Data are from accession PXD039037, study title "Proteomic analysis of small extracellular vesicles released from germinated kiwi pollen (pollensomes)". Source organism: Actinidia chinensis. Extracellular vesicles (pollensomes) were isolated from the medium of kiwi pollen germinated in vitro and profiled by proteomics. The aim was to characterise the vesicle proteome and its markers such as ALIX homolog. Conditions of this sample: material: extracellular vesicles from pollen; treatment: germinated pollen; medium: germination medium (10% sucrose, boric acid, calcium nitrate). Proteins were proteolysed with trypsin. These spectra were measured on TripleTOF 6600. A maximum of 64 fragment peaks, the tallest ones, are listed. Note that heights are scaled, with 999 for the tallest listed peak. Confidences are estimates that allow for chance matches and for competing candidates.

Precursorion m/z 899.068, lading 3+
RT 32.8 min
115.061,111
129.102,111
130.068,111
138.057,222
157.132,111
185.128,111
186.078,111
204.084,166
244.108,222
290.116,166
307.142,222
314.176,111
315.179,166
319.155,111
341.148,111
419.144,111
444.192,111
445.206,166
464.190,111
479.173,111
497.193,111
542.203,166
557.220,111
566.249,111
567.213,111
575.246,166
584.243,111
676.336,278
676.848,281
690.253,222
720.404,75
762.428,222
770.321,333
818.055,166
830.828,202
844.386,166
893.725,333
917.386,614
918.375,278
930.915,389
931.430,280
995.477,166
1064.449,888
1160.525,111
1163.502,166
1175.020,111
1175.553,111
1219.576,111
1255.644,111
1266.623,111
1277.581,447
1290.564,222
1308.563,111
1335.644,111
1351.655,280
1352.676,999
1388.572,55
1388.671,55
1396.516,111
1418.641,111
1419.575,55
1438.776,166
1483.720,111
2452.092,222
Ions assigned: y2+ 307.142, y4+ 584.243, y6+ 770.321, y7+ 917.386, y8+ 1064.449, y9+ 1163.502, y10+ 1277.581, y15++ 930.915, y20+ 2452.092, b2+ 244.108, b11+ 1290.564, b12+ 1418.641, y1-H2O+ 129.102, y2-NH3+ 290.116, y4-NH3+ 567.213, b5-H2O+ 542.203, b6-NH3+ 690.253, int. PEN 341.148
Candidates:
1. GWSDNFKPENDKNVFFGEYNC[+57.0215]K - good, 90%
Elemental formula: C121H167N31O38S
Theoretical neutral mass: 2694.1809 Da
Matched intensity: 39%
Bond coverage: 10 of 21
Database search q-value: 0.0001
Source protein: Pectinesterase (CEY00_Acc02758, A0A2R6RR27)
Residues: 297-318
Neutral mass: 2694.182 Da